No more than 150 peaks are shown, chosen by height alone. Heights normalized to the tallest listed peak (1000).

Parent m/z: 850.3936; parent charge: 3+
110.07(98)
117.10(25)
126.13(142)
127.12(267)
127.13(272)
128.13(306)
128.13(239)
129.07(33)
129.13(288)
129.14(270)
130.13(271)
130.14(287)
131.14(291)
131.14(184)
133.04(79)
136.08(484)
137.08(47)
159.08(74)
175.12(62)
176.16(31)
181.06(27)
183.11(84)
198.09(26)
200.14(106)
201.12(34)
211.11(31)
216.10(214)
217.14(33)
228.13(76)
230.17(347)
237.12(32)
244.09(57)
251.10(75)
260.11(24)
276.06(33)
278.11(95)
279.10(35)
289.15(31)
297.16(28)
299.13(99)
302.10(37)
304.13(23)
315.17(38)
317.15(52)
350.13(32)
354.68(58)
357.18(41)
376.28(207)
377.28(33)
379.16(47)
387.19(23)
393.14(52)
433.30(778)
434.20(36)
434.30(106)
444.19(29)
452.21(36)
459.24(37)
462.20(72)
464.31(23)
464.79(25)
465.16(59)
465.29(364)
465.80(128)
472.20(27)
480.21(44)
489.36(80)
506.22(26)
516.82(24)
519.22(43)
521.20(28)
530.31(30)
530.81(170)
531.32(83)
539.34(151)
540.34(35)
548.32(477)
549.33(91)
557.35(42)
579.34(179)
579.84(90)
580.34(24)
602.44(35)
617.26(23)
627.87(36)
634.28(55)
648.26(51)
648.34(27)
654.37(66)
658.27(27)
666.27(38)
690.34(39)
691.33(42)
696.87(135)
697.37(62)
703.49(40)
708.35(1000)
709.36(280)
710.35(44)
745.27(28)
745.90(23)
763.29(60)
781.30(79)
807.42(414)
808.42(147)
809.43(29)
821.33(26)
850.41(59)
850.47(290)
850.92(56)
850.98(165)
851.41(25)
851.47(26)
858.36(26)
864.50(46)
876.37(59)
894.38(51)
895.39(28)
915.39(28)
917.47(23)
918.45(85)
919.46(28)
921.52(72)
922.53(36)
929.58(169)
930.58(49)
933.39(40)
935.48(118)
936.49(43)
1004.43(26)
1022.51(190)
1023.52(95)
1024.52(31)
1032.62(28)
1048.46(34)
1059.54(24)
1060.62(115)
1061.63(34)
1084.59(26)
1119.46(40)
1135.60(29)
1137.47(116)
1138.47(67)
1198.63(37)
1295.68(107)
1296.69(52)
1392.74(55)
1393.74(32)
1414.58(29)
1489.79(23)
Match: TGGTYGEDLGADYNLSQVC(+57.02)DGK(+229.16)
How sure: 99%
Modifications: carbamidomethylation on C19 and a TMT 6/10/11-plex tag on K22; Calculated monoisotopic mass: 2548.1591 Da; Error: -0.0 ppm; Bond coverage: 16 of 21; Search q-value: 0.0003; Protein match: Fatty acid synthase (Fasn, P19096); Protein's organism: Mus musculus; Neutral mass: 2548.159 Da; Order not shown by the fragments: T1-G2, G6-E7, G10-D12, Y13-N14
Ion assignments:
mz,ion
376.28,y1
433.30,y2
548.32,y3
708.35,y4
354.68,y4++
807.42,y5
935.48,y6
1022.51,y7
1135.60,y8
159.08,b2
216.10,b3
317.15,b4
480.21,b5
666.27,b7
781.30,b8
894.38,b9
1137.47,b12
1414.58,b14
530.31,y3-H2O
690.34,y4-H2O
691.33,y4-NH3
917.47,y6-H2O
918.45,y6-NH3
459.24,y6-H2O++
198.09,b3-H2O
299.13,b4-H2O
462.20,b5-H2O
519.22,b6-H2O
648.26,b7-H2O
763.29,b8-H2O
876.37,b9-H2O
933.39,b10-H2O
1004.43,b11-H2O
1119.46,b12-H2O
289.15,a4
452.21,a5
129.07,int(GA)
183.11,int(LS-H2O)
200.14,int(NL-CO)
201.12,int(LS)
228.13,int(NL)
244.09,int(GAD)
251.10,int(DY-CO)
260.11,int(VC(+57.02))
276.06,int(C(+57.02)D)
278.11,int(YN)
279.10,int(DY)
297.16,int(NLS-H2O)
302.10,int(GED)
315.17,int(NLS)
350.13,int(YGE)
357.18,int(DLGA)
379.16,int(GGTY)
393.14,int(DYN)
465.16,int(YGED)
506.22,int(DYNL)
133.04,imm C(cam)
136.08,imm Y
230.17,whole tag
126.13,tag reporter
127.12,tag reporter
127.13,tag reporter
128.13,tag reporter
128.13,tag reporter
129.13,tag reporter
129.14,tag reporter
130.13,tag reporter
130.14,tag reporter
131.14,tag reporter
131.14,tag reporter
137.08,imm Y isotope
377.28,y1 isotope
434.30,y2 isotope
549.33,y3 isotope
709.36,y4 isotope
710.35,y4 2nd isotope
808.42,y5 isotope
809.43,y5 2nd isotope
895.39,b9 isotope
919.46,y6-NH3 isotope
936.49,y6 isotope
1023.52,y7 isotope
1024.52,y7 2nd isotope
1138.47,b12 isotope

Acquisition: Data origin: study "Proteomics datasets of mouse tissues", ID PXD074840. The sample derives from Mus musculus. Sample details: strain: C57BL/6N; sex: male and female mixed in TMT set. The protein sample was treated with trypsin for digestion. The spectra come from Orbitrap Exploris 240, and fragmentation was by HCD.